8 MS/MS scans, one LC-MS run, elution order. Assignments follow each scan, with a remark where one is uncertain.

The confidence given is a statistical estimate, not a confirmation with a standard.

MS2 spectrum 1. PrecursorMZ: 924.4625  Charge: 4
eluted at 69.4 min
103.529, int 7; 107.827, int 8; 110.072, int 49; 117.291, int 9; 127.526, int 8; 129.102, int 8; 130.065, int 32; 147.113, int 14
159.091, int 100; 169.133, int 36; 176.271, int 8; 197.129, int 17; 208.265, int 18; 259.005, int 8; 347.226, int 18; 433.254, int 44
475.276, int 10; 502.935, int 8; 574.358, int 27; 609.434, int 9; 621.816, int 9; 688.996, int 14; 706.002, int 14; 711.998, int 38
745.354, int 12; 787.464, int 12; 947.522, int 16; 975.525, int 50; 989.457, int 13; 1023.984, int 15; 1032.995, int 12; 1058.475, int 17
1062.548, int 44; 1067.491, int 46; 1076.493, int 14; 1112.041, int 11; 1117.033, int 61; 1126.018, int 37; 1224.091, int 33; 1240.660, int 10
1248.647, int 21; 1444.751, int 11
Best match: [Delta:H(2)C(2)]-LGVHPLSC[Carbamidomethyl]HGWVLGEHGDSSVPVWSGMNVAGVSLK, 0.35
Annotated peaks:
103.529, int 7 ?; 107.827, int 8 ?; 110.072, int 49 immonium H; 117.291, int 9 ?; 127.526, int 8 ?; 129.102, int 8 y_1-H2O; 130.065, int 32 ?; 147.113, int 14 y_1
159.091, int 100 immonium W; 169.133, int 36 a_2; 176.271, int 8 ?; 197.129, int 17 b_2; 208.265, int 18 ?; 259.005, int 8 ?; 347.226, int 18 y_3; 433.254, int 44 b_4
475.276, int 10 ?; 502.935, int 8 ?; 574.358, int 27 y_6; 609.434, int 9 ?; 621.816, int 9 ?; 688.996, int 14 b_19+++; 706.002, int 14 ?; 711.998, int 38 ?
745.354, int 12 ?; 787.464, int 12 y_8; 947.522, int 16 ?; 975.525, int 50 y_10; 989.457, int 13 b_18++; 1023.984, int 15 b_19-H2O++; 1032.995, int 12 b_19++; 1058.475, int 17 ?
1062.548, int 44 y_11; 1067.491, int 46 b_20-H2O++; 1076.493, int 14 b_20++; 1112.041, int 11 ?; 1117.033, int 61 b_21-H2O++; 1126.018, int 37 b_21++; 1224.091, int 33 b_23++; 1240.660, int 10 ?
1248.647, int 21 y_12; 1444.751, int 11 y_14

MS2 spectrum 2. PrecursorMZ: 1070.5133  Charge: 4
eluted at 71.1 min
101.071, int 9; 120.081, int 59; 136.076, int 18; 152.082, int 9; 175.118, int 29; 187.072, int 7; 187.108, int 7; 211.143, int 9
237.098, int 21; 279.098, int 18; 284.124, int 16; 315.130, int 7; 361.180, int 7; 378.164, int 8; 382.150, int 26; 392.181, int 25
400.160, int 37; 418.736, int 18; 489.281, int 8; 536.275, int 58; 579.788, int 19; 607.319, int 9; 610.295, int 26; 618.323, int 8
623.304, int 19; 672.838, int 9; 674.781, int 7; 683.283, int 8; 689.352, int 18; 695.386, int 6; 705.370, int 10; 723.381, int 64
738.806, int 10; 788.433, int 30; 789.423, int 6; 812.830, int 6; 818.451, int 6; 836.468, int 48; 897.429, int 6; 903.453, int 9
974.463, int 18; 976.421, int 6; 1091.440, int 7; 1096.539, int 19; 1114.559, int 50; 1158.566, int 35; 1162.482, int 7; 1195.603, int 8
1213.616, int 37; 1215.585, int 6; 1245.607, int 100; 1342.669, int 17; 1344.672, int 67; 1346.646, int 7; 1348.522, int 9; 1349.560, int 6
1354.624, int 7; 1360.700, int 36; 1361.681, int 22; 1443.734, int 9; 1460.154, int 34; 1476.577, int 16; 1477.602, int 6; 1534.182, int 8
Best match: [Acetyl]-HGYPLIIYDVFPDAC[Carbamidomethyl]KEFQDAGEQVVSSPADVAEKADR, 0.45
Annotated peaks:
101.071, int 9 immonium Q; 120.081, int 59 immonium F; 136.076, int 18 immonium Y; 152.082, int 9 a_1; 175.118, int 29 y_1; 187.072, int 7 int. DA; 187.108, int 7 int. VS; 211.143, int 9 int. PL
237.098, int 21 b_2; 279.098, int 18 int. YD; 284.124, int 16 int. PDA; 315.130, int 7 int. QDA; 361.180, int 7 y_3; 378.164, int 8 int. YDV; 382.150, int 26 b_3-H2O; 392.181, int 25 int. IYD
400.160, int 37 b_3; 418.736, int 18 b_7++; 489.281, int 8 y_4; 536.275, int 58 y_10++; 579.788, int 19 y_11++; 607.319, int 9 b_10++; 610.295, int 26 b_5; 618.323, int 8 y_5
623.304, int 19 y_12++; 672.838, int 9 y_13++; 674.781, int 7 ?; 683.283, int 8 ?; 689.352, int 18 y_6; 695.386, int 6 a_6; 705.370, int 10 b_6-H2O; 723.381, int 64 b_6
738.806, int 10 ?; 788.433, int 30 y_7; 789.423, int 6 ?; 812.830, int 6 ?; 818.451, int 6 b_7-H2O; 836.468, int 48 b_7; 897.429, int 6 ?; 903.453, int 9 y_8
974.463, int 18 ?; 976.421, int 6 ?; 1091.440, int 7 ?; 1096.539, int 19 b_9-H2O; 1114.559, int 50 b_9; 1158.566, int 35 y_11; 1162.482, int 7 ?; 1195.603, int 8 b_10-H2O
1213.616, int 37 b_10; 1215.585, int 6 ?; 1245.607, int 100 y_12; 1342.669, int 17 b_11-H2O; 1344.672, int 67 y_13; 1346.646, int 7 ?; 1348.522, int 9 ?; 1349.560, int 6 ?
1354.624, int 7 b_23++; 1360.700, int 36 b_11; 1361.681, int 22 ?; 1443.734, int 9 y_14; 1460.154, int 34 y_27++; 1476.577, int 16 ?; 1477.602, int 6 ?; 1534.182, int 8 ?

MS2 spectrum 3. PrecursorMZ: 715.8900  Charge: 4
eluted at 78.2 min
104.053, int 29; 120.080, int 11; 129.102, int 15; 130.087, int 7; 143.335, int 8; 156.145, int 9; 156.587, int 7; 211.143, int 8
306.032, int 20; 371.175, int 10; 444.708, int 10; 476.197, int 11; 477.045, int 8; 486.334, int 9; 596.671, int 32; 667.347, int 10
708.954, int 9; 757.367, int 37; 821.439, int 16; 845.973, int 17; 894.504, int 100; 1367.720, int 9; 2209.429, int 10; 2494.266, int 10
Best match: IC[Carbamidomethyl]MAIPAMAIPPLIMDTLEKKDFLK selected as M+1, 0.60
Annotated peaks:
104.053, int 29 immonium M; 120.080, int 11 immonium F; 129.102, int 15 y_1-H2O; 130.087, int 7 y_1-NH3; 143.335, int 8 ?; 156.145, int 9 ?; 156.587, int 7 ?; 211.143, int 8 int. IP
306.032, int 20 ?; 371.175, int 10 int. PAMA; 444.708, int 10 ?; 476.197, int 11 b_4; 477.045, int 8 ?; 486.334, int 9 ?; 596.671, int 32 y_15+++; 667.347, int 10 int. PPLIMD
708.954, int 9 ?; 757.367, int 37 b_7; 821.439, int 16 ?; 845.973, int 17 y_14++; 894.504, int 100 y_15++; 1367.720, int 9 y_11; 2209.429, int 10 ?; 2494.266, int 10 ?

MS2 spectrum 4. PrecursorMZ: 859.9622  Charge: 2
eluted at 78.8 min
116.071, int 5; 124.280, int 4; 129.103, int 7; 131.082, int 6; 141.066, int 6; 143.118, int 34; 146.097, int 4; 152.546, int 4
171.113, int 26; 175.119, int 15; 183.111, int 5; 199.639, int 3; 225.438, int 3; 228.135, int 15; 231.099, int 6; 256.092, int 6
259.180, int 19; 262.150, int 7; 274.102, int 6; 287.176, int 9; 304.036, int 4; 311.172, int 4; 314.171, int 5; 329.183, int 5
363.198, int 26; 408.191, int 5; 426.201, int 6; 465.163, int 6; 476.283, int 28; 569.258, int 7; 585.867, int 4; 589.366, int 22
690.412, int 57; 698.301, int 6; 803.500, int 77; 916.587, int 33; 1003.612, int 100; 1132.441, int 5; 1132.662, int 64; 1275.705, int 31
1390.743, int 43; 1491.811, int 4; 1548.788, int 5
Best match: GLGTDE[Methyl]ESILTLLTSR, 0.90
Monoisotopic mass: 1717.9098 Da
Taxon: Homo sapiens
Order not shown by the fragments: G1-L2
Annotated peaks:
116.071, int 5 ?; 124.280, int 4 ?; 129.103, int 7 ?; 131.082, int 6 ?; 141.066, int 6 ?; 143.118, int 34 a_2; 146.097, int 4 ?; 152.546, int 4 ?
171.113, int 26 b_2; 175.119, int 15 y_1; 183.111, int 5 ?; 199.639, int 3 ?; 225.438, int 3 ?; 228.135, int 15 b_3; 231.099, int 6 ?; 256.092, int 6 int. GTD-H2O
259.180, int 19 ?; 262.150, int 7 y_2; 274.102, int 6 int. GTD; 287.176, int 9 ?; 304.036, int 4 ?; 311.172, int 4 b_4-H2O; 314.171, int 5 ?; 329.183, int 5 b_4
363.198, int 26 y_3; 408.191, int 5 ?; 426.201, int 6 b_5-H2O; 465.163, int 6 ?; 476.283, int 28 y_4; 569.258, int 7 b_6-H2O; 585.867, int 4 ?; 589.366, int 22 y_5
690.412, int 57 y_6; 698.301, int 6 b_7-H2O; 803.500, int 77 y_7; 916.587, int 33 y_8; 1003.612, int 100 y_9; 1132.441, int 5 ?; 1132.662, int 64 y_10; 1275.705, int 31 y_11
1390.743, int 43 y_12; 1491.811, int 4 y_13; 1548.788, int 5 y_14

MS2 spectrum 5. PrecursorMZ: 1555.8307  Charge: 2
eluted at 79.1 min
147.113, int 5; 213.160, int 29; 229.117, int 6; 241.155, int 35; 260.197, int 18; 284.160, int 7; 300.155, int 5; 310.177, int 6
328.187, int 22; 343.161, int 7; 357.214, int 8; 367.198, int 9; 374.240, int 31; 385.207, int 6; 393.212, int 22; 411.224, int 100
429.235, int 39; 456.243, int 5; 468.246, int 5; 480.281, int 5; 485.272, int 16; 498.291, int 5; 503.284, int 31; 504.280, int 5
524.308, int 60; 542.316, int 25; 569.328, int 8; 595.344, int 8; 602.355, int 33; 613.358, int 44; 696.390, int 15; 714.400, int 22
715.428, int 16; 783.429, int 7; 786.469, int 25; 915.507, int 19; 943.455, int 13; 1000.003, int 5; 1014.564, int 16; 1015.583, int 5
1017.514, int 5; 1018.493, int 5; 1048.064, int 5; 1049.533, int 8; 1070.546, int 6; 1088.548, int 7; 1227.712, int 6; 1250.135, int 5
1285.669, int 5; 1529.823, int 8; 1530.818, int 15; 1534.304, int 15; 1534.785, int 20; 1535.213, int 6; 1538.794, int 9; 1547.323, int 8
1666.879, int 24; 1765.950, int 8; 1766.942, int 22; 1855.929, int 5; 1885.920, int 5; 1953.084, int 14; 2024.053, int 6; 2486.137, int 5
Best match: [Delta:H(2)C(2)]-TLSTIATSTDAASVVHSTDLVVEAIVENLK, 0.90
Monoisotopic mass: 3109.6394 Da
Taxon: Homo sapiens
Order not shown by the fragments: T1-L2, S8-D10, A12-V14, S17-V21
Annotated peaks:
147.113, int 5 y_1; 213.160, int 29 a_2; 229.117, int 6 int. DL; 241.155, int 35 b_2; 260.197, int 18 y_2; 284.160, int 7 ?; 300.155, int 5 int. VEA; 310.177, int 6 b_3-H2O
328.187, int 22 b_3; 343.161, int 7 int. VEN; 357.214, int 8 y_3-NH3; 367.198, int 9 ?; 374.240, int 31 y_3; 385.207, int 6 ?; 393.212, int 22 ?; 411.224, int 100 b_4-H2O
429.235, int 39 b_4; 456.243, int 5 int. IVEN; 468.246, int 5 ?; 480.281, int 5 ?; 485.272, int 16 y_4-H2O; 498.291, int 5 ?; 503.284, int 31 y_4; 504.280, int 5 ?
524.308, int 60 b_5-H2O; 542.316, int 25 b_5; 569.328, int 8 ?; 595.344, int 8 b_6-H2O; 602.355, int 33 y_5; 613.358, int 44 b_6; 696.390, int 15 b_7-H2O; 714.400, int 22 b_7
715.428, int 16 y_6; 783.429, int 7 b_8-H2O; 786.469, int 25 y_7; 915.507, int 19 y_8; 943.455, int 13 ?; 1000.003, int 5 ?; 1014.564, int 16 y_9; 1015.583, int 5 ?
1017.514, int 5 b_10; 1018.493, int 5 ?; 1048.064, int 5 ?; 1049.533, int 8 ?; 1070.546, int 6 b_11-H2O; 1088.548, int 7 b_11; 1227.712, int 6 ?; 1250.135, int 5 ?
1285.669, int 5 ?; 1529.823, int 8 y_14; 1530.818, int 15 ?; 1534.304, int 15 ?; 1534.785, int 20 ?; 1535.213, int 6 ?; 1538.794, int 9 ?; 1547.323, int 8 precursor-NH3++
1666.879, int 24 y_15; 1765.950, int 8 y_16; 1766.942, int 22 ?; 1855.929, int 5 ?; 1885.920, int 5 ?; 1953.084, int 14 ?; 2024.053, int 6 ?; 2486.137, int 5 ?

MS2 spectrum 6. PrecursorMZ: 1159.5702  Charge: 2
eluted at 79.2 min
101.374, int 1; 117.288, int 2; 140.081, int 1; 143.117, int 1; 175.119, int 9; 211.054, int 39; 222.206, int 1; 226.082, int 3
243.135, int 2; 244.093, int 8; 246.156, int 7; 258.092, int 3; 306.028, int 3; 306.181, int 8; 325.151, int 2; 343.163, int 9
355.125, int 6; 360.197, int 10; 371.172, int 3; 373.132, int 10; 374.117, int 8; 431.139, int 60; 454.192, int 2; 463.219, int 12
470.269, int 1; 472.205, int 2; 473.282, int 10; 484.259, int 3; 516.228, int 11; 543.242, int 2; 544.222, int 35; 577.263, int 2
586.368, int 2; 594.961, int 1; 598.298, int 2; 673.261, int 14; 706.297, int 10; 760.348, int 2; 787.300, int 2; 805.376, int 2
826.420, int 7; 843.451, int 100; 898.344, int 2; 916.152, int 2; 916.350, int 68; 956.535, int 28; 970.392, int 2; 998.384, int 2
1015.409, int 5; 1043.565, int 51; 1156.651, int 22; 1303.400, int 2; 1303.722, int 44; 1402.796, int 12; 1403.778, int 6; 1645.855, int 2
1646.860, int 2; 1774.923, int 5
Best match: unknown

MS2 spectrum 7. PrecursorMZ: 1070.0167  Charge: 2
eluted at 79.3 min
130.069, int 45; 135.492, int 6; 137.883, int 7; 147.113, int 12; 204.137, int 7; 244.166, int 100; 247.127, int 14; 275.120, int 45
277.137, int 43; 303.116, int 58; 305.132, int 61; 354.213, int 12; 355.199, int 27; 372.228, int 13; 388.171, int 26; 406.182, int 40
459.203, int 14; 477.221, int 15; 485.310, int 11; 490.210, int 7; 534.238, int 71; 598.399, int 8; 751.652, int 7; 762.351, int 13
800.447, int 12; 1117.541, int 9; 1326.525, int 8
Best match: [Delta:H(2)C(2)]-MFTAGIDLM[Oxidation]DMASDILQPK, 0.65; [Delta:H(2)C(2)]-MFTAGIDLMDM[Oxidation]ASDILQPK, 0.25
Taxon: Homo sapiens
Annotated peaks (top candidate):
130.069, int 45 a_1; 135.492, int 6 ?; 137.883, int 7 ?; 147.113, int 12 y_1; 204.137, int 7 ?; 244.166, int 100 y_2; 247.127, int 14 ?; 275.120, int 45 ?
277.137, int 43 a_2; 303.116, int 58 ?; 305.132, int 61 b_2; 354.213, int 12 y_3-H2O; 355.199, int 27 y_3-NH3; 372.228, int 13 y_3; 388.171, int 26 b_3-H2O; 406.182, int 40 b_3
459.203, int 14 b_4-H2O; 477.221, int 15 b_4; 485.310, int 11 y_4; 490.210, int 7 ?; 534.238, int 71 b_5; 598.399, int 8 y_5; 751.652, int 7 ?; 762.351, int 13 b_7
800.447, int 12 y_7; 1117.541, int 9 y_10; 1326.525, int 8 ?

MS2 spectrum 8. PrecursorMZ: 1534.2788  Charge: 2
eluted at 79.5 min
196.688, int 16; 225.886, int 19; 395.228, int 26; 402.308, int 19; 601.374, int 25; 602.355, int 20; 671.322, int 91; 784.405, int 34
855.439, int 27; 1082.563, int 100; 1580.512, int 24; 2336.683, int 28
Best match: [Acetyl]-LGTVEELANLAAFLC[Carbamidomethyl]SDYASWINGAVIK, 0.40
Annotated peaks:
196.688, int 16 ?; 225.886, int 19 ?; 395.228, int 26 b_4-H2O; 402.308, int 19 ?; 601.374, int 25 y_6; 602.355, int 20 ?; 671.322, int 91 b_6; 784.405, int 34 b_7
855.439, int 27 b_8; 1082.563, int 100 b_10; 1580.512, int 24 ?; 2336.683, int 28 ?

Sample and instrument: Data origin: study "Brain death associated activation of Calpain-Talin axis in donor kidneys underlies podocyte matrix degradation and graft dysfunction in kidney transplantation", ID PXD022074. Source organism: Homo sapiens. Sample details: run type: fraction series; material: kidney cortex biopsy, pooled; fraction: gel slice 17. Proteolytic enzyme: trypsin. Instrument: Q Exactive HF.